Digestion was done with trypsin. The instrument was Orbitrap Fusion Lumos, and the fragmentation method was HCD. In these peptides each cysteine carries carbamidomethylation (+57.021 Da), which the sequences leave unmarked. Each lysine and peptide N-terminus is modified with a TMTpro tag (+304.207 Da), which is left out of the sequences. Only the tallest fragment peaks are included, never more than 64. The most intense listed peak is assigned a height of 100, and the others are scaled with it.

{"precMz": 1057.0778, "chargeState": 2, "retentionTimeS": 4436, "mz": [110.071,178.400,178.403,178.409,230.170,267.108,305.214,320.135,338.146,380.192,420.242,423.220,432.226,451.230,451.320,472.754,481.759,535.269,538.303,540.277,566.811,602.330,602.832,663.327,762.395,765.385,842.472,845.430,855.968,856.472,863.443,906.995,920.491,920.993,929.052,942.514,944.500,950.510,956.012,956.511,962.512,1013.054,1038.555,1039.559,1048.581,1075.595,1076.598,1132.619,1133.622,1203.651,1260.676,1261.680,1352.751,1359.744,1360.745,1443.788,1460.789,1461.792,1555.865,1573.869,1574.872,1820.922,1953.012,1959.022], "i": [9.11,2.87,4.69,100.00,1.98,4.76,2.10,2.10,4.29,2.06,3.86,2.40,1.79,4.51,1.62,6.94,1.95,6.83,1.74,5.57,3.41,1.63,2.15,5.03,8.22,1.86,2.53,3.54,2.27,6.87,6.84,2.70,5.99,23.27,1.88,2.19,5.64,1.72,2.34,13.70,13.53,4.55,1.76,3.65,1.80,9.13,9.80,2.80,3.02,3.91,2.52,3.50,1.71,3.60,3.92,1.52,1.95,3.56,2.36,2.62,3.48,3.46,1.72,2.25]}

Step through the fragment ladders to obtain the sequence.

Precursor record: m/z 1057.0778 | charge 2+ | neutral mass 2112.141 Da.

b ions, from the N-terminus, starting at a proton (1.007):
b1 420.242: +419.235 = D with the terminal +304.21
b2 535.269: +115.027 = D
b3 663.327: +128.058 = Q
b4 762.395: +99.068 = V
b5 863.443: +101.048 = T
b6 962.512: +99.069 = V
b7 1075.595: +113.083 = L/I
b8 1132.619: +57.024 = G
b9 1203.651: +71.032 = A
b10 1260.676: +57.025 = G
b11 1359.744: +99.068 = V
b12 1460.789: +101.045 = T
b13 1573.869: +113.080 = L/I
From the last b ion to the whole peptide (MH+, less water): 521.27 = a gap, not read here

Together the steps give DDQVTVLGAGVTL[521.27], with each open stretch written as its mass. Any L could be I.

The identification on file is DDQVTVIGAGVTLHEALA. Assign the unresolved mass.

521.27 = HEALA (calculated 521.260)
Peptide mass: 2112.139 Da (calculated).

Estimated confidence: confident
Matched peaks: 110.07 Imm-H, 305.21 intact tag, 320.14 internal HEA-H2O, 338.15 internal HEA, 380.19 internal LHE, 420.24 b1, 451.23 internal LHEA, 535.27 b2, 540.28 y5, 663.33 b3, 762.40 b4, 845.43 b5-H2O, 855.97 b14 2+, 863.44 b5, 920.49 b15 2+, 944.50 b6-H2O, 956.01 b16 2+, 962.51 b6, 1038.56 y11, 1075.60 b7, 1076.60 b7 isotope, 1132.62 b8, 1133.62 y12-H2O, 1203.65 b9, 1260.68 b10, 1261.68 b10 isotope, 1359.74 b11, 1360.75 b11 isotope, 1460.79 b12, 1555.87 b13-H2O, 1573.87 b13, 1574.87 b13 isotope